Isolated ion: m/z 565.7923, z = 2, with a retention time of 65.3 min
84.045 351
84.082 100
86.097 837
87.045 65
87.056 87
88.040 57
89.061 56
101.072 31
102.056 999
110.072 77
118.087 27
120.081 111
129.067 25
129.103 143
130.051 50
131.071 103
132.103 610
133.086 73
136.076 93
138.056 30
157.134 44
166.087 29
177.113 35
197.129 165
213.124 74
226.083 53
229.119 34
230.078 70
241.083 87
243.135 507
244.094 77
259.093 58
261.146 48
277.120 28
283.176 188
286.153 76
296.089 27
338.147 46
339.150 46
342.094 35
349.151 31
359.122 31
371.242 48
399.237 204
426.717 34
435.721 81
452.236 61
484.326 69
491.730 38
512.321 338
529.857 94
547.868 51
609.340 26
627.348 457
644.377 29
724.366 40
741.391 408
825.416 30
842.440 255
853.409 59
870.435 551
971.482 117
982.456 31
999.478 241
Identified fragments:
132.10	y1
261.15	y2
286.15	b2
399.24	b3
512.32	b4
627.35	b5
741.39	b6
870.44	b7
435.72	b7^2+
999.48	b8
243.14	y2-H2O
609.34	b5-H2O
724.37	b6-NH3
853.41	b7-NH3
426.72	b7-H2O^2+
982.46	b8-NH3
491.73	b8-NH3^2+
371.24	a3
484.33	a4
842.44	a7
971.48	a8
226.08	int NE-H2O
229.12	int LD
230.08	int DN
241.08	int EE-H2O
244.09	int NE
259.09	int EE
359.12	int DNE
84.05	immonium E-H2O
86.10	immonium L/I
87.06	immonium N
88.04	immonium D
102.06	immonium E
Leading candidate: RELLDNEEL
Est. probability: 99%
Competing matches: n/a
Calculated monoisotopic mass: 1129.5615 Da
Error: +7.5 ppm
Bonds covered: 7 of 8
Precursor neutral mass: 1129.570 Da
Order not shown by the fragments: R1-E2

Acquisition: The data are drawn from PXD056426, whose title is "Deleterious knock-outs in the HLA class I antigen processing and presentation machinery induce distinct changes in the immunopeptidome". Sample source (organism): Homo sapiens. Conditions of this sample: strain: HAP1; material: cultured cells; extract: HLA class I immunopeptides (W6/32 immunoprecipitation). The experiment did not involve protease digestion of the sample. These are HCD spectra acquired on Q Exactive HF.